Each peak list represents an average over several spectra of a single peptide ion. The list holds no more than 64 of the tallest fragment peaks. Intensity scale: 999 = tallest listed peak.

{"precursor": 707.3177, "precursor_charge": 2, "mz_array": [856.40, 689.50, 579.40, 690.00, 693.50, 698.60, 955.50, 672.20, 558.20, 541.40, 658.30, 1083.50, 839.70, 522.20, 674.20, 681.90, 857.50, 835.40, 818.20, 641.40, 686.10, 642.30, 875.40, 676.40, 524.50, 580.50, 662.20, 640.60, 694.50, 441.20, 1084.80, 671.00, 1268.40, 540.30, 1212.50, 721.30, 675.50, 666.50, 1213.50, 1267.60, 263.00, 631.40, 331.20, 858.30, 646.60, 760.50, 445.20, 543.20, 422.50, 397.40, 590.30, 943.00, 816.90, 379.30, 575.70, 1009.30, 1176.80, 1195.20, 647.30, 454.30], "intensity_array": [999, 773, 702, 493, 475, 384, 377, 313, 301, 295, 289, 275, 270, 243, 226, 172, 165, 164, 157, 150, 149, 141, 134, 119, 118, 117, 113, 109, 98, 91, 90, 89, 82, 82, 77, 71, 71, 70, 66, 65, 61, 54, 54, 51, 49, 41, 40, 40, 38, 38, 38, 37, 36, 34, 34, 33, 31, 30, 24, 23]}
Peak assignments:
331.20  b3
441.20  b4-18
522.20  y4
540.30  b5-18
541.40  b5-17
558.20  b5
579.40  y5
580.50  y5 M+1
641.40  y11-18^2+
675.50  y6-18
676.40  y6-17
693.50  y6
694.50  y6 M+1
698.60  p-18^2+
721.30  b6
835.40  b7
856.40  y7
857.50  y7 M+1
875.40  b8-17
955.50  y8
1083.50  y9
1212.50  y10
1213.50  y10 M+1
1267.60  b11
Ranked matches:
1) NSEQVYNGPYDK [very strong]
Chemical formula: C61H88N16O23
Intensity explained: 56%
Backbone bonds with an ion: 8 of 11
Protein: Paired amphipathic helix protein pst1 (pst1, Q09750)
Location: 1285-1296
Protein's organism: Schizosaccharomyces pombe
Order taken from the database: N1-S2, P9-D11

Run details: Species sampled: Schizosaccharomyces pombe. Peptide fragmentation: CID. The fragment scans are low resolution (about ±0.5 m/z).